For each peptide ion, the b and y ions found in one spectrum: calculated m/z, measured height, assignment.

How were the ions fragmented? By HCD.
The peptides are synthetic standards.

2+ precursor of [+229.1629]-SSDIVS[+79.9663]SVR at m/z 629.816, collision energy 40
175.12 (63)(y(1)) 274.19 (5)(y(2)) 317.20 (11)(b(1)) 361.22 (8)(y(3)) 404.23 (6)(b(2)) 519.26 (100)(b(3)) 632.35 (38)(b(4)) 731.41 (9)(b(5))

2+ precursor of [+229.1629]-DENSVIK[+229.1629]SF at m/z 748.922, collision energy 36
166.09 (2)(y(1)) 345.20 (44)(b(1)) 474.24 (31)(b(2)) 588.28 (31)(b(3)) 610.38 (61)(y(3)) 622.87 (51)(b(7)^2+) 666.38 (22)(b(8)^2+) 675.31 (56)(b(4))
723.46 (45)(y(4)) 774.38 (100)(b(5)) 822.53 (16)(y(5)) 887.47 (72)(b(6)) 909.56 (20)(y(6)) 1023.60 (21)(y(7)) 1152.65 (17)(y(8))

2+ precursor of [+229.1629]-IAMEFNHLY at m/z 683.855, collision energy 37
182.08 (2)(y(1)) 295.17 (2)(y(2)) 343.25 (10)(b(1)) 414.29 (12)(b(2)) 432.22 (3)(y(3)) 536.78 (13)(b(7)^2+) 545.33 (14)(b(3)) 674.37 (46)(b(4))
821.44 (39)(b(5)) 935.49 (100)(b(6)) 1072.54 (2)(b(7))

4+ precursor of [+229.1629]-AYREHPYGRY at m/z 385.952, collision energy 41
182.08 (3)(y(1)) 301.21 (31)(b(1)) 310.69 (48)(b(3)^2+) 328.16 (2)(y(5)^2+) 338.18 (3)(y(2)) 375.21 (12)(b(4)^2+) 395.20 (100)(y(3)) 443.74 (5)(b(5)^2+)
464.27 (27)(b(2)) 492.27 (22)(b(6)^2+) 539.26 (1)(y(8)^2+) 558.27 (96)(y(4)) 620.37 (2)(b(3)) 655.32 (13)(y(5)) 749.41 (10)(b(4))

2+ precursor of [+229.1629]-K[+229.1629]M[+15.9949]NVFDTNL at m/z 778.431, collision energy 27
246.14 (4)(y(2)) 347.19 (3)(y(3)) 474.29 (11)(b(4)^2+) 547.83 (16)(b(5)^2+) 587.43 (4)(b(1)) 605.34 (100)(b(6)^2+) 609.29 (2)(y(5)) 655.86 (25)(b(7)^2+)
712.88 (53)(b(8)^2+) 947.57 (3)(b(4)) 1094.64 (2)(b(5)) 1209.67 (3)(b(6)) 1310.72 (1)(b(7))

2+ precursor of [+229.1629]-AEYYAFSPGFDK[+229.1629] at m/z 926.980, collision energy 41
301.21 (45)(b(1)) 376.28 (86)(y(1)) 430.25 (100)(b(2)) 491.30 (12)(y(2)) 593.31 (56)(b(3)) 638.37 (6)(y(3)) 695.39 (7)(y(4)) 756.38 (40)(b(4))
792.45 (32)(y(5)) 827.41 (29)(b(5)) 879.48 (9)(y(6)) 974.48 (9)(b(6)) 1026.55 (3)(y(7)) 1061.51 (4)(b(7)) 1097.58 (3)(y(8)) 1260.65 (1)(y(9))

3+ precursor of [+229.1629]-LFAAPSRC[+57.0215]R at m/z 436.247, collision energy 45
175.12 (44)(y(1)) 246.13 (2)(y(3)^2+) 289.65 (1)(y(4)^2+) 335.15 (14)(y(2)) 338.17 (6)(y(5)^2+) 343.25 (100)(b(1)) 373.69 (3)(y(6)^2+) 409.21 (4)(y(7)^2+)
482.74 (4)(y(8)^2+) 490.32 (94)(b(2)) 561.36 (37)(b(3)) 578.28 (1)(y(4)) 632.40 (6)(b(4)) 675.34 (3)(y(5)) 746.37 (2)(y(6)) 817.41 (3)(y(7))

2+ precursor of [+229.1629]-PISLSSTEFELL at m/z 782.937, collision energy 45
132.10 (7)(y(1)) 245.19 (62)(y(2)) 440.31 (100)(b(2)) 527.34 (87)(b(3)) 640.42 (55)(b(4)) 727.46 (39)(b(5)) 814.49 (20)(b(6)) 915.53 (16)(b(7))
1044.58 (25)(b(8))

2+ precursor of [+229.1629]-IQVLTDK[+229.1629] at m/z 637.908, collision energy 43
343.25 (77)(b(1)) 376.28 (100)(y(1)) 471.31 (94)(b(2)) 491.30 (17)(y(2)) 570.38 (36)(b(3)) 592.35 (25)(y(3)) 683.47 (16)(b(4)) 705.43 (20)(y(4))
784.51 (4)(b(5)) 804.50 (9)(y(5)) 899.54 (9)(b(6)) 932.56 (8)(y(6))

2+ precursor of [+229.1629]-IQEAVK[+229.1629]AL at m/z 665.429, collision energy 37
132.10 (5)(y(1)) 343.25 (100)(b(1)) 471.31 (48)(b(2)) 560.40 (77)(y(3)) 564.36 (97)(b(6)^2+) 599.88 (57)(b(7)^2+) 600.36 (91)(b(3)) 659.47 (35)(y(4))
671.39 (77)(b(4)) 730.50 (47)(y(5)) 770.46 (71)(b(5)) 859.55 (37)(y(6)) 987.60 (86)(y(7))

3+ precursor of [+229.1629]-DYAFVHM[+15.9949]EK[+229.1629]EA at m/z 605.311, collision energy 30
345.20 (9)(b(1)) 426.72 (5)(y(5)^2+) 481.75 (75)(b(6)^2+) 495.25 (52)(y(6)^2+) 508.26 (6)(b(2)) 544.78 (6)(y(7)^2+) 555.27 (24)(b(7)^2+) 576.36 (27)(y(3))
579.30 (42)(b(3)) 618.32 (2)(y(8)^2+) 619.79 (12)(b(8)^2+) 705.40 (47)(y(4)) 726.37 (84)(b(4)) 735.37 (2)(y(10)^2+) 798.42 (11)(b(9)^2+) 825.43 (100)(b(5))
852.43 (28)(y(5)) 962.49 (5)(b(6)) 989.49 (6)(y(6))

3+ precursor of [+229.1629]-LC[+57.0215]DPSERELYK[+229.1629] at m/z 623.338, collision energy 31
343.25 (2)(b(1)) 376.28 (3)(y(1)) 469.29 (3)(y(5)^2+) 503.28 (1)(b(2)) 539.34 (3)(y(2)) 544.27 (1)(b(7)^2+) 618.31 (54)(b(3)) 625.85 (100)(y(8)^2+)
652.42 (2)(y(3)) 763.38 (1)(y(10)^2+) 781.47 (2)(y(4)) 931.44 (1)(b(6))